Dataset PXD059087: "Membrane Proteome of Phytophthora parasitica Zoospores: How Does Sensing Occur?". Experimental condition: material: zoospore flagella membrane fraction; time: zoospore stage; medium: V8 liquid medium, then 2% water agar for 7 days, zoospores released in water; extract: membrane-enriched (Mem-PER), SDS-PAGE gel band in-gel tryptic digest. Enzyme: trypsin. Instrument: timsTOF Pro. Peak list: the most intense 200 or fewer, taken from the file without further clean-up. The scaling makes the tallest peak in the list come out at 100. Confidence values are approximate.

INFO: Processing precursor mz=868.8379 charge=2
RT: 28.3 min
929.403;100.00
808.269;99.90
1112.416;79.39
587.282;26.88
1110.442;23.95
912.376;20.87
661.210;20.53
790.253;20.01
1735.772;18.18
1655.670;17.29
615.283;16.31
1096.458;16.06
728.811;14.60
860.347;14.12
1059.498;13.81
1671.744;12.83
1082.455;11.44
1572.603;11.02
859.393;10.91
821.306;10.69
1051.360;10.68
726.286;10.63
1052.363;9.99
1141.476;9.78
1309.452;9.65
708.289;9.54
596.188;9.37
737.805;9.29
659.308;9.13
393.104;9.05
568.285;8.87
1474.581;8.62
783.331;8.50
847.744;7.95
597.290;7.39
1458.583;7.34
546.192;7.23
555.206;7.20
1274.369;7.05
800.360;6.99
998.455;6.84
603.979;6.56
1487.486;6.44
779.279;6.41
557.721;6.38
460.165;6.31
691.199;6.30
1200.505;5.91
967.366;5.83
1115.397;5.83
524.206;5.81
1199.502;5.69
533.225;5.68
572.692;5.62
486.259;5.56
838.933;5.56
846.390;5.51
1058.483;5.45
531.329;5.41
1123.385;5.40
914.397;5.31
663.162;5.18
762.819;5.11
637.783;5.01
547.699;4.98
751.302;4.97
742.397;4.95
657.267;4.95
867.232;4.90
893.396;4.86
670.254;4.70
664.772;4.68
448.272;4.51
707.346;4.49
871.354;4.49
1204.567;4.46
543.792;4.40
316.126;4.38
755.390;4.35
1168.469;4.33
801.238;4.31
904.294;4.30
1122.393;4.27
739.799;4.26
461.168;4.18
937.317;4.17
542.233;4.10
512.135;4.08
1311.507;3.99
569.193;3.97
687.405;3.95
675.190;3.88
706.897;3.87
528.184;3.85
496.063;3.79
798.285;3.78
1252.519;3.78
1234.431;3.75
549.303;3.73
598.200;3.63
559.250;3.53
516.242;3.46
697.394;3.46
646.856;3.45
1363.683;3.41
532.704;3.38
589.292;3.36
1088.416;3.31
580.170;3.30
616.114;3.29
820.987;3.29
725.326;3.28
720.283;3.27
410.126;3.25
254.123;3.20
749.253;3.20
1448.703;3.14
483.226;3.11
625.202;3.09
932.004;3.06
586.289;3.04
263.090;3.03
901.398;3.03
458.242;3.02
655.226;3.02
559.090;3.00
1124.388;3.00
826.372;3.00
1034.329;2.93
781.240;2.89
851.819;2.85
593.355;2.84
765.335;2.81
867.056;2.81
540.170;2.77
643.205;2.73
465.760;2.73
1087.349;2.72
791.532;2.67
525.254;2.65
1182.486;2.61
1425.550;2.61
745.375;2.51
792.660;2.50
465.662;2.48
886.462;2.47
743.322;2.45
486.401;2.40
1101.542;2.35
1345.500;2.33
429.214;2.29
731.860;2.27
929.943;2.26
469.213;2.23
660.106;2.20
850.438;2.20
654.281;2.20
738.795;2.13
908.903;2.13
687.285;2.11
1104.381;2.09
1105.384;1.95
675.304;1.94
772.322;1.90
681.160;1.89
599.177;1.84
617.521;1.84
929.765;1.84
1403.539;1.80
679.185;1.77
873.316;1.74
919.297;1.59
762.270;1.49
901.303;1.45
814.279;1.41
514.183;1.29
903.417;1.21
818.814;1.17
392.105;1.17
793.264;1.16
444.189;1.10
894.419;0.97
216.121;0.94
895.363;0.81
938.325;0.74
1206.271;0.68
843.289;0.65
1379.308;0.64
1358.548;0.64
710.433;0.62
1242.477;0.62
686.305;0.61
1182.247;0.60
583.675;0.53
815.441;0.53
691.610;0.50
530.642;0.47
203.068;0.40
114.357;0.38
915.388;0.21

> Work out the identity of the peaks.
[(263.090, "y2"), (410.126, "y3"), (596.188, "y5"), (808.269, "y7"), (937.317, "y8"), (1051.360, "y9"), (1122.393, "y10"), (316.126, "b2"), (429.214, "b3"), (615.283, "b5"), (800.360, "b7"), (929.403, "b8"), (1141.476, "b10"), (1474.581, "b13"), (790.253, "y7-H2O"), (873.316, "y8-CH4SO"), (919.297, "y8-H2O"), (1034.329, "y9-NH3"), (1104.381, "y10-H2O"), (1403.539, "y13-H2O"), (783.331, "b7-NH3"), (912.376, "b8-NH3"), (1572.603, "b14-NH3"), (587.282, "a5"), (546.192, "int(PDGEM[Oxidation])"), (938.325, "y8 iso1"), (1052.363, "y9 iso1"), (1105.384, "y10-H2O iso1")]

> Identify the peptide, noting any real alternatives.
WELGEANEPDGEM[Oxidation]DE (confident, 99%)